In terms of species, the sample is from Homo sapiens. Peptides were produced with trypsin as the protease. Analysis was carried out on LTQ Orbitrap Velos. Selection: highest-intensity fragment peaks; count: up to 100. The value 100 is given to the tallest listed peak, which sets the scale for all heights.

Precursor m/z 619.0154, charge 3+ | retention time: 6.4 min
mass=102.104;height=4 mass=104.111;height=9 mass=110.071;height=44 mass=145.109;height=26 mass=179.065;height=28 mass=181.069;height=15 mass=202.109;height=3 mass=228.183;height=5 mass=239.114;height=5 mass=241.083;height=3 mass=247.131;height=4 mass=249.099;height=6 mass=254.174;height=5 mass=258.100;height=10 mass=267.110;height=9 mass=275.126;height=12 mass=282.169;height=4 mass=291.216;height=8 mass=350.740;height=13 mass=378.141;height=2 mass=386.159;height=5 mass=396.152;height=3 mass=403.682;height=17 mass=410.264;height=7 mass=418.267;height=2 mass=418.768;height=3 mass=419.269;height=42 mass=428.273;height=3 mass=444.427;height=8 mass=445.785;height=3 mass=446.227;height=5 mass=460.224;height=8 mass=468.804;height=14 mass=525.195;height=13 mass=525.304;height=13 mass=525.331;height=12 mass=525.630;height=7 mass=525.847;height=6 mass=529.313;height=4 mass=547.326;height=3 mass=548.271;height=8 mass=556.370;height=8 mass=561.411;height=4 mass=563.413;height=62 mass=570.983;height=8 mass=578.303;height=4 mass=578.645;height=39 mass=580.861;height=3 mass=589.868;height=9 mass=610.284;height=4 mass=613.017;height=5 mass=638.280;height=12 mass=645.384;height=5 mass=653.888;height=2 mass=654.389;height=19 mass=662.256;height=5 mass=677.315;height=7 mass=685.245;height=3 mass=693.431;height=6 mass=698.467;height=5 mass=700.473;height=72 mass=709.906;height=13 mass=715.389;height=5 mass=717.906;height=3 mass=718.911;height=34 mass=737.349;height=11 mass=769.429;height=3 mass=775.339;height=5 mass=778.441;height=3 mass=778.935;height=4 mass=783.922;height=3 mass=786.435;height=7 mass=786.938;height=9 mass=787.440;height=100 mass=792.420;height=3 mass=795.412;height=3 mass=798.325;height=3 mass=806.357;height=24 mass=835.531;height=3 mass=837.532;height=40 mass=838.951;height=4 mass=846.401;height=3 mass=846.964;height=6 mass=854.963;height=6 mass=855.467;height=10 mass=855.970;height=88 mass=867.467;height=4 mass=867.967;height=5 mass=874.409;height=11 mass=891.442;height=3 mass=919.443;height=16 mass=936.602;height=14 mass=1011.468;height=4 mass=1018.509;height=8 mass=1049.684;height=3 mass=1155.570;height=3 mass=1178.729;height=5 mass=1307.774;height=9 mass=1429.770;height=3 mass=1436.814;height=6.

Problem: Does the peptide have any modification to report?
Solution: Yes, modified as follows: an iTRAQ 4-plex tag on the N-terminus, an iTRAQ 4-plex tag on K10 and an iTRAQ 4-plex tag on K11.

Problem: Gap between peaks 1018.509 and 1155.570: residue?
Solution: The residue matching the gap of 137.061 is histidine (H), residue mass 137.059.

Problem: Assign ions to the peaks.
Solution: 291.216: y1, 563.413: y2, 700.473: y3, 350.740: y3 2+, 837.532: y4, 419.269: y4 2+, 936.602: y5, 468.804: y5 2+, 1049.684: y6, 1178.729: y7, 589.868: y7 2+, 1307.774: y8, 654.389: y8 2+, 1436.814: y9, 718.911: y9 2+, 787.440: y10 2+, 282.169: b1, 548.271: b3, 677.315: b4, 806.357: b5, 403.682: b5 2+, 919.443: b6, 460.224: b6 2+, 1018.509: b7, 1155.570: b8, 580.861: y7-H2O 2+, 645.384: y8-H2O 2+, 709.906: y9-H2O 2+, 778.441: y10-H2O 2+, 254.174: a1, 891.442: a6, 613.017: precursor-H2O 3+, 239.114: int(HE-CO), 247.131: int(HH-CO), 249.099: int(HE-H2O), 267.110: int(HE), 275.126: int(HH), 378.141: int(HEE-H2O), 396.152: int(HEE), 410.264: int(HK(+144.10)), 525.195: int(HEEE), 547.326: int(HHK(+144.10)), 110.071: imm H, 145.109: intact tag

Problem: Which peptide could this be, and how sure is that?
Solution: (+144.10)-HHEEEIVHHK(+144.10)K(+144.10) (prob. 0.99)

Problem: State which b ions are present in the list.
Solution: b1, b3, b4, b5, b6, b7 and b8.

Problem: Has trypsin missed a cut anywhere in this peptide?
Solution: 1 found, after K10.

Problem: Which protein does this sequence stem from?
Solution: ATPase inhibitor, mitochondrial (ATP5IF1, Q9UII2), residues 73 to 83.

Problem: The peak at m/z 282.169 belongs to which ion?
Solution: For m/z 282.169, the assignment is b1: the first residue (H), charge 1+.